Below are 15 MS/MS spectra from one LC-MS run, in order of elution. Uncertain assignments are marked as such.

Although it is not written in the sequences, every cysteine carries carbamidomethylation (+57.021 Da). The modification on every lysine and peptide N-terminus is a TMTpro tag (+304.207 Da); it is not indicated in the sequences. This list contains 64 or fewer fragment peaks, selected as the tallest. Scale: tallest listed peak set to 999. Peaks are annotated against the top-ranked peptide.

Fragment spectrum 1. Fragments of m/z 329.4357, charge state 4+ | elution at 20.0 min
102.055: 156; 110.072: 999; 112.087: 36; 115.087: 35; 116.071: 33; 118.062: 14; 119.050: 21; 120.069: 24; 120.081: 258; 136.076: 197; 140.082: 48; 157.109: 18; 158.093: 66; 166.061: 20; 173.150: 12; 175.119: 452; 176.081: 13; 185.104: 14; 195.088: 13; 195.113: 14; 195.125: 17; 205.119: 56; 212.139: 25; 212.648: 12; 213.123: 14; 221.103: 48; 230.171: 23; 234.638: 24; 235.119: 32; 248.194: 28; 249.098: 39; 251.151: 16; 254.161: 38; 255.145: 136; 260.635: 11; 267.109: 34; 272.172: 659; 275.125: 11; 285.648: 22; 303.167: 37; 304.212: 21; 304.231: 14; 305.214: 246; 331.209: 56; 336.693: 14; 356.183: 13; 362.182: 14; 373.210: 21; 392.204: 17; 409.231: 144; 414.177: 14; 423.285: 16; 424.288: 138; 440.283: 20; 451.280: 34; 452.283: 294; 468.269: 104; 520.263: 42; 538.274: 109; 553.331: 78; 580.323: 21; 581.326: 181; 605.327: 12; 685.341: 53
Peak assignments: imm(E) 102.055, imm(H) 110.072, imm(R-NH3) 112.087, imm(Y) 136.076, y1-H2O 157.109, y1-NH3 158.093, y1 175.119, y4^2 234.638, y5^2 303.167, intact tag 305.214, y3 331.209, a1 440.283, y5 605.327
Best hit: YELHHGVR - confident
Formula: C53[13C]7H92N16[15N]2O15 | Intensity explained: 43%

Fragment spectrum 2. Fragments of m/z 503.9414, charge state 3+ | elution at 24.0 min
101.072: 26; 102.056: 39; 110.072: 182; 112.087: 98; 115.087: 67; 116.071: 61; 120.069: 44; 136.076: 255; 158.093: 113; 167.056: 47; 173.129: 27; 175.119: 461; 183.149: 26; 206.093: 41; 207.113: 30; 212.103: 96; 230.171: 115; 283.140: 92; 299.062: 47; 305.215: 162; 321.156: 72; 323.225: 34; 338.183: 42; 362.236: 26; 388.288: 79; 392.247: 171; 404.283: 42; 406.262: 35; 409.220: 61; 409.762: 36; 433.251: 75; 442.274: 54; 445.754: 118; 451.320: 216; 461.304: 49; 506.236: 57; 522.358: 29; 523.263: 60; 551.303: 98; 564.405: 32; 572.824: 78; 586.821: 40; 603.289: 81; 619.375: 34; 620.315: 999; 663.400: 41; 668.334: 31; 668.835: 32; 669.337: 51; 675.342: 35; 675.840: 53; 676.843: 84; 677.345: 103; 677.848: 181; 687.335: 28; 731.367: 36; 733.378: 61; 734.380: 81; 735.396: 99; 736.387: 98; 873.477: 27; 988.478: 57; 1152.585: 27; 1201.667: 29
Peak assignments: imm(R-NH3) 112.087, imm(Y) 136.076, y1-NH3 158.093, y1 175.119, int. PN 212.103, int. PNA 283.140, intact tag 305.215, y2-NH3 321.156, y2 338.183, b1 392.247, y3 409.220, b5^2 445.754, y4-NH3 506.236, y4 523.263, b7^2 551.303, b8^2 586.821, y5-NH3 603.289, b3 619.375, y5 620.315, b5-NH3 873.477
Best hit: SINRDPNAYR - confident
Formula: C58[13C]7H105N19[15N]2O20 | Intensity explained: 54%

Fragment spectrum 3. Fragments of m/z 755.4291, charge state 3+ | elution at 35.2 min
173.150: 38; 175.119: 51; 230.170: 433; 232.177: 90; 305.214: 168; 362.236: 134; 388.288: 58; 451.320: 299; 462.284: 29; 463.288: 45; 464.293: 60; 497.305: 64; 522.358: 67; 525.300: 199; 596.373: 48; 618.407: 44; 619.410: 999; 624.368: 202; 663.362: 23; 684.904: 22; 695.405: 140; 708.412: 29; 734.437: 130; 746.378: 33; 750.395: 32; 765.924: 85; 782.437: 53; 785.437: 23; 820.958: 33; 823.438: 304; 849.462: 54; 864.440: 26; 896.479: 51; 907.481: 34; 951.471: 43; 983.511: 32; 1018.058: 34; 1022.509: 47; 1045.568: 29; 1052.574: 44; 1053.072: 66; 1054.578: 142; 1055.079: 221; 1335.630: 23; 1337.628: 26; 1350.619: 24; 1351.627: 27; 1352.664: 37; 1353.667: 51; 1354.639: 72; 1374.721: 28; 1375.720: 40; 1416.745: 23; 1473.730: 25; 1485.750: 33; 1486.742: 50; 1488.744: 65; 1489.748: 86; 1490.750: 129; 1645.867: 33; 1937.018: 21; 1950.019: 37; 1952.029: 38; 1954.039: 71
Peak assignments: intact tag 305.214, b1 362.236, y1 451.320, a2 497.305, y2 522.358, b2 525.300, a3 596.373, y3 619.410, b3 624.368, int. KDD 663.362, y7^2 684.904, b4 695.405, b8^2 708.412, y4 734.437, int. SKDD 750.395, b9^2 765.924, b5 782.437, y9^2 785.437, y10^2 820.958, b10^2 823.438, y5 849.462, b6 896.479, b12^2 907.481, b7 983.511, b10 1645.867
Best hit: GYVASNSKDDPAK - confident
Formula: C81[13C]21H165N19[15N]6O31 | Intensity explained: 57%

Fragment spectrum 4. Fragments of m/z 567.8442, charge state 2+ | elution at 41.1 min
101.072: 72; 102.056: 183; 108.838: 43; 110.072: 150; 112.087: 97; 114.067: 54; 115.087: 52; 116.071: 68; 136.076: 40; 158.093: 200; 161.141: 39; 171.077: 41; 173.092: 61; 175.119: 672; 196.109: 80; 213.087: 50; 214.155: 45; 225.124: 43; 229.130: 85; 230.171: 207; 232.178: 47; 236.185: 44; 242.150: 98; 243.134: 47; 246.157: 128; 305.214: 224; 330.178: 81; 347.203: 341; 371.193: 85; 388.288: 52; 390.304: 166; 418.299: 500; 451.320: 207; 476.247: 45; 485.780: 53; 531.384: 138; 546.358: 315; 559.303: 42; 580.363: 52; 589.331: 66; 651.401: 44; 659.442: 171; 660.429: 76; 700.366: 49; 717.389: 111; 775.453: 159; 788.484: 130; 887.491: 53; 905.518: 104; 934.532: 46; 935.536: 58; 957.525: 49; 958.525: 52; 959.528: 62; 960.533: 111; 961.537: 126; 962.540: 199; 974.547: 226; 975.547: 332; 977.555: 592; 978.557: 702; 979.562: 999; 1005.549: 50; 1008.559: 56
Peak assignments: imm(Q) 101.072, imm(E) 102.056, imm(R-NH3) 112.087, y1-NH3 158.093, y1 175.119, y2-NH3 229.130, y2 246.157, intact tag 305.214, y3-NH3 330.178, y3 347.203, int. QLE 371.193, a1 390.304, b1 418.299, y4 476.247, b2 546.358, y5 589.331, b3 659.442, y6-NH3 700.366, y6 717.389, b4 788.484
Best hit: IQLETAR - confident
Formula: C43[13C]7H88N12[15N]2O15 | Intensity explained: 39%

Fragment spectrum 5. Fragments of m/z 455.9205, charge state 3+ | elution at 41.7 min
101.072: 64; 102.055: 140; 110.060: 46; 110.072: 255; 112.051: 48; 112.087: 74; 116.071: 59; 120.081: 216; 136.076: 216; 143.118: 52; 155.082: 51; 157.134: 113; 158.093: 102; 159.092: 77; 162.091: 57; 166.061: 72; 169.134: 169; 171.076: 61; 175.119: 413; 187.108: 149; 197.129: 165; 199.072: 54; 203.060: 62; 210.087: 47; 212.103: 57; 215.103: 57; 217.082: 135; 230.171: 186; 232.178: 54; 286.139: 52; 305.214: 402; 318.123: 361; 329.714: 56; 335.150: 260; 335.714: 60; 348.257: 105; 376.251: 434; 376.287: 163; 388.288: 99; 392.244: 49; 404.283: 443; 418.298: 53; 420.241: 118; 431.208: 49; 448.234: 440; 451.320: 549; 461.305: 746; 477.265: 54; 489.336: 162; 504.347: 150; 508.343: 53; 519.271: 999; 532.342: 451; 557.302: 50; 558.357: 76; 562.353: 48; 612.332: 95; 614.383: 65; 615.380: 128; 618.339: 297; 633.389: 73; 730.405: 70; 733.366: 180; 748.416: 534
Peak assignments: imm(R-NH3) 112.087, y1-NH3 158.093, y1 175.119, int. DV-CO 187.108, int. TD-H2O 199.072, int. DV 215.103, int. TD 217.082, int. DVA 286.139, intact tag 305.214, y2-NH3 318.123, y2 335.150, a1 376.287, b1 404.283, y3-NH3 431.208, y3 448.234, b2 461.305, a3 504.347, y4 519.271, b3 532.342, b4-H2O 615.380, y5 618.339, b4 633.389, b5-H2O 730.405, y6 733.366, b5 748.416
Best hit: VGATDVAICR - confident
Formula: C51[13C]7H101N15[15N]2O18S | Intensity explained: 61%

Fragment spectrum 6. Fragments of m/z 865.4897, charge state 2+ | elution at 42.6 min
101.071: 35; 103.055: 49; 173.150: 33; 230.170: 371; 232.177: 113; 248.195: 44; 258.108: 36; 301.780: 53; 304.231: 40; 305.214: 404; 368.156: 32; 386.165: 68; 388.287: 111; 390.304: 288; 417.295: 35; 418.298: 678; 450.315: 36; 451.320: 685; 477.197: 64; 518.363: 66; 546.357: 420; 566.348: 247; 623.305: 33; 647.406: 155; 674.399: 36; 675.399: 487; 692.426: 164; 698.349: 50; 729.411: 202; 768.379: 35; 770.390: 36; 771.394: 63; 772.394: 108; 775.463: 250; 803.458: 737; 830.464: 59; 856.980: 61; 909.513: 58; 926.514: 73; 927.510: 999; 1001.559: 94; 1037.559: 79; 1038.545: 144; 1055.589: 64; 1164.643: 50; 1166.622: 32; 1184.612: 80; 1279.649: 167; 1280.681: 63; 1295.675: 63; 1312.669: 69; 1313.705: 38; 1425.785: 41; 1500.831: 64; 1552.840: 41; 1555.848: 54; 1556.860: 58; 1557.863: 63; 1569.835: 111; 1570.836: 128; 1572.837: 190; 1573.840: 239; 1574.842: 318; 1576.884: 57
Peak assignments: imm(Q) 101.071, int. QE 258.108, intact tag 305.214, int. QEQ-H2O 368.156, int. QEQ 386.165, a1 390.304, b1 418.298, y1 451.320, int. PTYD 477.197, a2 518.363, b2 546.357, y2 566.348, a3 647.406, b3 675.399, y3 729.411, a4 775.463, b4 803.458, y4 830.464, y5 927.510, b6 1001.559, y6-H2O 1037.559, y6-NH3 1038.545, y7 1184.612, b8 1279.649, y8 1312.669
Best hit: LQEQPTYDK - probable
Formula: C65[13C]14H126N14[15N]4O24 | Intensity explained: 67%

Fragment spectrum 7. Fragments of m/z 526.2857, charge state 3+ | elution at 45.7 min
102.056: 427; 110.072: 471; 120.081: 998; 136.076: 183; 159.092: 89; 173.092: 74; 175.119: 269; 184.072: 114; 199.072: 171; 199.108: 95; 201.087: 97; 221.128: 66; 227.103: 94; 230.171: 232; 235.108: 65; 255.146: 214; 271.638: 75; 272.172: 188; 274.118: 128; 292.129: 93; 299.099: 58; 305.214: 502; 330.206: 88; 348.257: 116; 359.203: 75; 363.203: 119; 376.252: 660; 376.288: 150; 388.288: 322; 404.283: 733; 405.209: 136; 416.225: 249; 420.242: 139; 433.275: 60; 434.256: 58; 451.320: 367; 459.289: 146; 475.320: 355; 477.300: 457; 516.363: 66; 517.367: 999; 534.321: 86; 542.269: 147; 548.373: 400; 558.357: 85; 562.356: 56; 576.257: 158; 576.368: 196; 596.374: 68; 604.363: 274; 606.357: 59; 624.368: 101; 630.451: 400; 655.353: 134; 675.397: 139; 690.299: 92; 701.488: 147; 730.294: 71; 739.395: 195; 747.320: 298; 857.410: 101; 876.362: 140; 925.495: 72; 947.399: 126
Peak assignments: imm(E) 102.056, y1 175.119, y2-NH3 255.146, y2 272.172, intact tag 305.214, y3 359.203, a1 376.288, b1 404.283, y4 416.225, b2 517.367, y5 576.257, b3 630.451, y6 690.299, b4 701.488, y7-NH3 730.294, y7 747.320, y8 876.362, y9 947.399
Best hit: VLIAEGNCGSPR - confident
Formula: C60[13C]7H114N18[15N]2O21S | Intensity explained: 39%
Probable second peptide in the scan: AVTFSDLHTER [z=3] - y3 405.209, b2 475.320, y4 542.269, b3 576.368, y5 655.353, y7 857.410, b6 925.495

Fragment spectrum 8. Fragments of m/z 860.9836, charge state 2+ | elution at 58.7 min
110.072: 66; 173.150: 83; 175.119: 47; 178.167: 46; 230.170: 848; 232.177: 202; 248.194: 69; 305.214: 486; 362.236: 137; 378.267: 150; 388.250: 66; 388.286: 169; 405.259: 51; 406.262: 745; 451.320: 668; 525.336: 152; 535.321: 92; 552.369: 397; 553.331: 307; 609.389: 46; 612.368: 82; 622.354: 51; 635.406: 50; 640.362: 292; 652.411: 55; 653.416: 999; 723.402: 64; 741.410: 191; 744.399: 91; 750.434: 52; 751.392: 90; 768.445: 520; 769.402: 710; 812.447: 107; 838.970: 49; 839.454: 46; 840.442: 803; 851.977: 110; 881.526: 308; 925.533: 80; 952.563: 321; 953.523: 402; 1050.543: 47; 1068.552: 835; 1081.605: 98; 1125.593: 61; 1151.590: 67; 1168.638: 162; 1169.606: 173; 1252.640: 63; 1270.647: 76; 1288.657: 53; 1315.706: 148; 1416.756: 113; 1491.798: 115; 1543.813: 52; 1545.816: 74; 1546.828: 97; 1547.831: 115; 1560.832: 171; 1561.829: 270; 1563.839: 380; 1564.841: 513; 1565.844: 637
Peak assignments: intact tag 305.214, a1 378.267, b1 406.262, y1 451.320, a2 525.336, b2-H2O 535.321, y2 552.369, b2 553.331, a3 612.368, b3-H2O 622.354, y3-H2O 635.406, b3 640.362, y3 653.416, a4 741.410, y4-H2O 750.434, b4-H2O 751.392, y4 768.445, b4 769.402, a5 812.447, b5 840.442, precursor-H2O^2 851.977, y5 881.526, a6 925.533, y6 952.563, b6 953.523, b7-H2O 1050.543, b7 1068.552, y7 1081.605, b8-H2O 1151.590, y8 1168.638, b8 1169.606, b9-H2O 1252.640, b9 1270.647, y9 1315.706
Best hit: TFSEALDTTK - confident
Formula: C64[13C]14H127N13[15N]4O25 | Intensity explained: 67%

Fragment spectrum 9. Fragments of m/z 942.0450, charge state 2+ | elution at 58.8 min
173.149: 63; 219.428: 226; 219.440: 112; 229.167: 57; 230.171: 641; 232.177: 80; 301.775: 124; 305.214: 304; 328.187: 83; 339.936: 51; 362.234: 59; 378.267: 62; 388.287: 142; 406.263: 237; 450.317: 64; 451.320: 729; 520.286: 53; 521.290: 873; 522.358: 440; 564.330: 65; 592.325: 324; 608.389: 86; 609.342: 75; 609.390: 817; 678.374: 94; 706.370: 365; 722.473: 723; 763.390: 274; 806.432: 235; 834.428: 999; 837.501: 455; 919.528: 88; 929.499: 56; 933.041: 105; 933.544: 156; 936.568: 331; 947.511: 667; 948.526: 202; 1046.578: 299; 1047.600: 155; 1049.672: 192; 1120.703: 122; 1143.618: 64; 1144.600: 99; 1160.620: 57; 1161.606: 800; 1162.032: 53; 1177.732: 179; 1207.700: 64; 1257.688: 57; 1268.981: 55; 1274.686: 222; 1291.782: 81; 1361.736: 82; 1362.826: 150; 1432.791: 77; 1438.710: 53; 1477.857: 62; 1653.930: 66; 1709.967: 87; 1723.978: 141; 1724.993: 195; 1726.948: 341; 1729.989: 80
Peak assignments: intact tag 305.214, int. LVD 328.187, a1 378.267, b1 406.263, y1 451.320, b2 521.290, y2 522.358, a3 564.330, b3 592.325, y3 609.390, a4 678.374, b4 706.370, y4 722.473, b5 763.390, a6 806.432, b6 834.428, y5 837.501, b7-H2O 929.499, precursor-H2O^2 933.041, precursor-H2O^2 13C 933.544, y6 936.568, b7 947.511, b8 1046.578, b9 1161.606, b10 1274.686, b11 1361.736
Best hit: TDANGALVDISAK - confident
Formula: C69[13C]14H141N17[15N]4O27 | Intensity explained: 68%

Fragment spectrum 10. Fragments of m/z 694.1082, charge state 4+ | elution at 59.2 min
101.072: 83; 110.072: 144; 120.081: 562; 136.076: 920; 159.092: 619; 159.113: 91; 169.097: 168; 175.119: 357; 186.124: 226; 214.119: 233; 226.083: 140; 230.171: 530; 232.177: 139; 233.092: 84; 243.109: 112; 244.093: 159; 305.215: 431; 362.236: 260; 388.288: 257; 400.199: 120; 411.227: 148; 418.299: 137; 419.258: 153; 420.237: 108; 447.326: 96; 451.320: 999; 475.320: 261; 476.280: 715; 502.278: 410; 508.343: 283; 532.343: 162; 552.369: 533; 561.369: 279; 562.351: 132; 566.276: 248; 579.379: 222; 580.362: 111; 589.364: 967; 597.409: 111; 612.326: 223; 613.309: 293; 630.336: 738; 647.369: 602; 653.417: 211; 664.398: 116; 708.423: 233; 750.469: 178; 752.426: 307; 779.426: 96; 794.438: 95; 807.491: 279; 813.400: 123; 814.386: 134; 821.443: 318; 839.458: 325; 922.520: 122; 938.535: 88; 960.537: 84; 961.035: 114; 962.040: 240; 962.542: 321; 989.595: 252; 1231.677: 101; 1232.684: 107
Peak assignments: imm(Q) 101.072, imm(Y) 136.076, imm(W) 159.092, int. VN-CO 186.124, int. VN 214.119, int. NE-H2O 226.083, int. QN 243.109, int. NE 244.093, intact tag 305.215, b1 362.236, y1 451.320, b2 476.280, y2 552.369, a3 561.369, b3 589.364, y3 653.417, y4 750.469, b4 752.426, y5 807.491, b5-H2O 821.443, b5 839.458, y6 922.520, b6 938.535
Best hit: GNIYSVNEGNAQNWDGPTTK - confident
Formula: C108[13C]14H187N29[15N]4O40 | Intensity explained: 49%

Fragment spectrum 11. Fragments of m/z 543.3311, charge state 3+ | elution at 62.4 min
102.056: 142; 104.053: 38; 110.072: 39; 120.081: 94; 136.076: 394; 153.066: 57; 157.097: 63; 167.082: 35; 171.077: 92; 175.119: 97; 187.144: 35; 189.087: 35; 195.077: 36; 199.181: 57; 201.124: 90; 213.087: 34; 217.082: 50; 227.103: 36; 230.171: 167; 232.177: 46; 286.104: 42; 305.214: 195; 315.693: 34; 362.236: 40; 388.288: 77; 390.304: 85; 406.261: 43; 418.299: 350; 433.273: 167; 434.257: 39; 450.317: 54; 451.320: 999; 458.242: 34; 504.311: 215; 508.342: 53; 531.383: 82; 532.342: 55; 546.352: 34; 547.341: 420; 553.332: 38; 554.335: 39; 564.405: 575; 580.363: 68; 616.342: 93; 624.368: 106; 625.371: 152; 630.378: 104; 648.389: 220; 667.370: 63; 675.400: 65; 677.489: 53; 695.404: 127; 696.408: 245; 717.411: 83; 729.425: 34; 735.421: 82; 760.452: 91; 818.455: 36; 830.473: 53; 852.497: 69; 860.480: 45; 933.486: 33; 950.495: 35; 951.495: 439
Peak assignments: imm(E) 102.056, int. TS-H2O 171.077, int. TS 189.087, int. TD 217.082, intact tag 305.214, a1 390.304, b1 418.299, y1 451.320, b2 547.341, y2 564.405, b3-H2O 630.378, b3 648.389, y3 677.489, b4-H2O 717.411, b4 735.421, b5-H2O 818.455, b6-H2O 933.486, b6 951.495
Best hit: IETSTDILK - confident
Formula: C60[13C]14H128N12[15N]4O23 | Intensity explained: 53%

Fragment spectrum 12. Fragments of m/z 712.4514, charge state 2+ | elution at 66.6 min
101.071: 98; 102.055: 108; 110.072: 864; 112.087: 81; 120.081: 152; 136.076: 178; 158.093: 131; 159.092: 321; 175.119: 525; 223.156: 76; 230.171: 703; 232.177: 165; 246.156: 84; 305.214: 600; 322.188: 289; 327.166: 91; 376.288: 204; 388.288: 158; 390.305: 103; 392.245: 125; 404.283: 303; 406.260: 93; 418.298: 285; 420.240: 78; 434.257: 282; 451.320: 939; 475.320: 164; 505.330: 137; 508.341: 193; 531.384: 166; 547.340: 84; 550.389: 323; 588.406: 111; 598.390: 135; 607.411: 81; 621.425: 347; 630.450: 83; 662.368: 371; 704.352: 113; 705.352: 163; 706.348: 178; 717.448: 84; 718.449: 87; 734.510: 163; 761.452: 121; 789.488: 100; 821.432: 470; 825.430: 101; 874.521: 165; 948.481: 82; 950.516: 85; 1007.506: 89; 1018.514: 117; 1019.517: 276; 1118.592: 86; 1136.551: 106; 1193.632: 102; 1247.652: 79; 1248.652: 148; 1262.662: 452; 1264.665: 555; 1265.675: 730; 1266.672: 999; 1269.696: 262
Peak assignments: imm(E) 102.055, intact tag 305.214, a1 390.305, b1 418.298, y1 451.320, b2 531.384, y2 550.389, b3 630.450, b5 874.521
Best hit: LLVEDVK - likely; else LEDLVVK - unlikely; else ELDVLVK - unlikely
Another sequence also explains some of the peaks.
Probable second peptide in the scan: SLSNDWEEHLAVK [z=3] - b2 505.330, y3 621.425, y4 734.510, b5 821.432, b6 1007.506, b7 1136.551

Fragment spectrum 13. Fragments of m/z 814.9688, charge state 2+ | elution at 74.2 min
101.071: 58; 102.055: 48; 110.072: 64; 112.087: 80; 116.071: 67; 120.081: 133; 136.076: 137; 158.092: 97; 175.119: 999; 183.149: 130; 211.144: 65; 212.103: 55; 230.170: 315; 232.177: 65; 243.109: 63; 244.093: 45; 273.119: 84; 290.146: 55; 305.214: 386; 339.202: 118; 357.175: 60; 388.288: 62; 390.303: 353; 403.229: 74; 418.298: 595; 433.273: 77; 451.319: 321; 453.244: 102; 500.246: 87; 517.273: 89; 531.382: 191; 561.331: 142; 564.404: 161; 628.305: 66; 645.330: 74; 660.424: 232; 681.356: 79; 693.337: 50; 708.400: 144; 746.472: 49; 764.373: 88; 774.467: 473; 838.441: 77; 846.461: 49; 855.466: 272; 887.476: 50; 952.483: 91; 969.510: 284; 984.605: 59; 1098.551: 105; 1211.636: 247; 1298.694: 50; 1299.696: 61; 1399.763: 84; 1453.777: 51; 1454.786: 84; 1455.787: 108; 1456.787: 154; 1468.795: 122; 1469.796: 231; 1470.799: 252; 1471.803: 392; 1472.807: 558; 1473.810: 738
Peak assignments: imm(Q) 101.071, imm(E) 102.055, imm(R-NH3) 112.087, y1-NH3 158.092, y1 175.119, int. PI-CO 183.149, int. PI 211.144, int. NP 212.103, int. QN 243.109, int. EN 244.093, y2-NH3 273.119, y2 290.146, intact tag 305.214, int. PIQ 339.202, int. LEN 357.175, a1 390.303, y3 403.229, b1 418.298, int. NPIQ 453.244, y4-NH3 500.246, y4 517.273, b2 531.382, y5-NH3 628.305, y5 645.330, b3 660.424, int. PIQNLD 681.356, a4 746.472, b4 774.467, y7-NH3 838.441, y7 855.466, y8-NH3 952.483, y8 969.510, b6 984.605, y9 1098.551, y10 1211.636
Best hit: ILENPIQNLDR - confident
Formula: C65[13C]7H122N18[15N]2O22 | Intensity explained: 55%

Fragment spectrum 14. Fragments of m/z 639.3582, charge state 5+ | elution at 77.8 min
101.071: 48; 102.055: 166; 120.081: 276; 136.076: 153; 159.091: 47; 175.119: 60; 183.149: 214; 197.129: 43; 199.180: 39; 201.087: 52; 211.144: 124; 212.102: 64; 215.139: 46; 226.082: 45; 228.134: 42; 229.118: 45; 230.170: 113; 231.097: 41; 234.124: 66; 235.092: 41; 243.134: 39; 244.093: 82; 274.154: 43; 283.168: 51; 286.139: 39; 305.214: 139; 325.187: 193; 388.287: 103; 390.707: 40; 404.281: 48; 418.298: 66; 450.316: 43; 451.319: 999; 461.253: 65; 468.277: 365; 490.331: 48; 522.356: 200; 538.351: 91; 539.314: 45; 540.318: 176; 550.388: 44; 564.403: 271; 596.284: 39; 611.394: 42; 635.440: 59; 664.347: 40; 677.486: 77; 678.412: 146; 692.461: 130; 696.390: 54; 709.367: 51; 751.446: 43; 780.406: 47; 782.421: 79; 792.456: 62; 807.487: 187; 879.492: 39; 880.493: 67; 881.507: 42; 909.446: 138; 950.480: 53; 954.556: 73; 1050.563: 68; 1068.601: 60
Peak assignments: imm(Q) 101.071, imm(E) 102.055, imm(Y) 136.076, intact tag 305.214, int. PLN 325.187, y1 451.319, b1 468.277, y2 564.403, y3 677.486, b3 678.412, b4 792.456
Best hit: YPLNEELLTEAPNVNESAVQLIK - probable
Formula: C131[13C]14H236N30[15N]4O45 | Intensity explained: 40%

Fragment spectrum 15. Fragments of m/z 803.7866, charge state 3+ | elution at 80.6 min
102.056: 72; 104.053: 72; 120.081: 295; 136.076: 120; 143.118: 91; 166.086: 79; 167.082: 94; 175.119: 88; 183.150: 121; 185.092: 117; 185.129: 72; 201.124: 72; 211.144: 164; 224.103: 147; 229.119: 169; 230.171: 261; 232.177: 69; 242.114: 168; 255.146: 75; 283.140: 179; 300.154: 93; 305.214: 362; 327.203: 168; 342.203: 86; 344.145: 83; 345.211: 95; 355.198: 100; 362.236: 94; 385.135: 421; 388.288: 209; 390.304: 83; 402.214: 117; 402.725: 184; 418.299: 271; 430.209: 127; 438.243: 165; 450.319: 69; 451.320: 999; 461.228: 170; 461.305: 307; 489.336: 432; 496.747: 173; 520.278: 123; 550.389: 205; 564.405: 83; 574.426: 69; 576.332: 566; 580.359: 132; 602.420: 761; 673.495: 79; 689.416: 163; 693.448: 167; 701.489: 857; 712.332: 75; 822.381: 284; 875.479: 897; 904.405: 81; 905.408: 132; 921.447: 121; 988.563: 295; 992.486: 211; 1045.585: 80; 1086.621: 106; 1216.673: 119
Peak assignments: imm(E) 102.056, intact tag 305.214, y1 451.320, y2 580.359, y3 693.448, b5 822.381, b6 921.447, b7 992.486
Best hit: SEDADVALEGLVNVLEK - probable
Formula: C93[13C]14H179N21[15N]4O36 | Intensity explained: 18%

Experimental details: organism=Arabidopsis thaliana. Digestion was done with trypsin. Peptides were fragmented with HCD and the spectra were recorded on Q Exactive HF.